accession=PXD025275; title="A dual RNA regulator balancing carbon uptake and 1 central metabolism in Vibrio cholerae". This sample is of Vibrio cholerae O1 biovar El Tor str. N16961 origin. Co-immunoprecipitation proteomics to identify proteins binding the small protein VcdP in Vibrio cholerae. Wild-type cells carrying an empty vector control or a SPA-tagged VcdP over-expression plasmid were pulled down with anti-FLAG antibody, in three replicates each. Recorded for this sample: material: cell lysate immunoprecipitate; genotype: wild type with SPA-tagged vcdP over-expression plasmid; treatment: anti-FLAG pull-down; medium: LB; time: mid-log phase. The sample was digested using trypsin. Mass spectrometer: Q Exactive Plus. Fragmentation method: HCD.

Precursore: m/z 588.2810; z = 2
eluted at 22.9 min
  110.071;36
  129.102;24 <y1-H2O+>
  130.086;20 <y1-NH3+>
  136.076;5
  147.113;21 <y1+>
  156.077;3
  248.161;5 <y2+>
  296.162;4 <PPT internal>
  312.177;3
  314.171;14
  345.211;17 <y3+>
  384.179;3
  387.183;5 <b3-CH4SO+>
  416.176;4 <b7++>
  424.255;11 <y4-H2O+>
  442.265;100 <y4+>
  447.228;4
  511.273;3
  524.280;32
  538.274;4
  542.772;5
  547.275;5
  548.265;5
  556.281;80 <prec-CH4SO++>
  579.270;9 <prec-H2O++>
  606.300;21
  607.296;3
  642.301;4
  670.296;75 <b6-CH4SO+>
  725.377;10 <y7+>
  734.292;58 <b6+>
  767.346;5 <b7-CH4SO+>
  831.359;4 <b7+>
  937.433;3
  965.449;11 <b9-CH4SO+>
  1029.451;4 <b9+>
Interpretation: M[Oxidation]M[Oxidation]RPGEPPTK (confidence 0.99)
Modifications: oxidation on M1 and oxidation on M2
Chemical formula: C48H82N14O16S2
Theoretical neutral mass: 1174.5475 Da
Precursor error: -0.0 ppm
Protein: DNA-directed RNA polymerase subunit beta (rpoB, Q9KV30)
Precursor neutral mass: 1174.547 Da
Stretches of unproven order: M1-R3, P4-E6